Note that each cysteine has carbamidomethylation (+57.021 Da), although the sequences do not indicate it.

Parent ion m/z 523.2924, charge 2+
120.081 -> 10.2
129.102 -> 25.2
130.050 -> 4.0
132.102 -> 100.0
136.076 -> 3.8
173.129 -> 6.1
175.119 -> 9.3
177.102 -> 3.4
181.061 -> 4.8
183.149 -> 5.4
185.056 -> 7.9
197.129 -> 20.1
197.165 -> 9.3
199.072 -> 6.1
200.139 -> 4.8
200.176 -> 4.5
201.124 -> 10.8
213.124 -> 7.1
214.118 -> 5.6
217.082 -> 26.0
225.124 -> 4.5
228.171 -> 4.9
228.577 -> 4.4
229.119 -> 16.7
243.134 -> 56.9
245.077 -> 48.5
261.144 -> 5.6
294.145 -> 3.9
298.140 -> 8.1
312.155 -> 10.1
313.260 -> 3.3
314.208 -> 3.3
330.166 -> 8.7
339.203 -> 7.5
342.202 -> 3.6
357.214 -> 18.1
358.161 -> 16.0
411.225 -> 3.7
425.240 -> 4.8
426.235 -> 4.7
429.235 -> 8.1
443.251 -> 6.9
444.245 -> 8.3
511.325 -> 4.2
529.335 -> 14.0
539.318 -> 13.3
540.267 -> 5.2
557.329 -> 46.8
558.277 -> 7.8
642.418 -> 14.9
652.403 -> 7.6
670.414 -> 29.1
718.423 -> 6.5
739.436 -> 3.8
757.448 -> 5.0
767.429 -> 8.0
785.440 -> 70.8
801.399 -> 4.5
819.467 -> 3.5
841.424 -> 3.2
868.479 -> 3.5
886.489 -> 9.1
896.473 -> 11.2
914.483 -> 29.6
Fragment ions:
132.102	y1 +L
261.144	y2 +E
228.171	b2 +KV
357.214	b3 +E
444.245	b4 +S
557.329	b5 +L
670.414	b6 +L
785.440	b7 +D
914.483	b8 +E
243.134	y2-H2O
358.161	y3-H2O
339.203	b3-H2O
426.235	b4-H2O
539.318	b5-H2O
652.403	b6-H2O
767.429	b7-H2O
896.473	b8-H2O
200.176	a2
529.335	a5
642.418	a6
757.448	a7
886.489	a8
173.129	SL-CO internal
199.072	ES-H2O internal
201.124	SL internal
217.082	ES internal
229.119	VE internal
245.077	DE internal
312.155	ESL-H2O internal
314.208	SLL internal
330.166	ESL internal
342.202	LLD internal
429.235	VESL internal
443.251	ESLL internal
Interpretation: KVESLLDEL
Match confidence: 99%
Protein match: Alpha-internexin (INA, Q16352)
Protein positions: 216-224
Stretches of unproven order: K1-V2

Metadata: Biological source: Homo sapiens. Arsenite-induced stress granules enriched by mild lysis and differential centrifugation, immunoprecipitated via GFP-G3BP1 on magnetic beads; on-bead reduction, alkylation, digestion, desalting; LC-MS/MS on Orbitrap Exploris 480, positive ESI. Proteins were proteolysed with trypsin. Spectra were recorded on Orbitrap Exploris 480 using HCD fragmentation.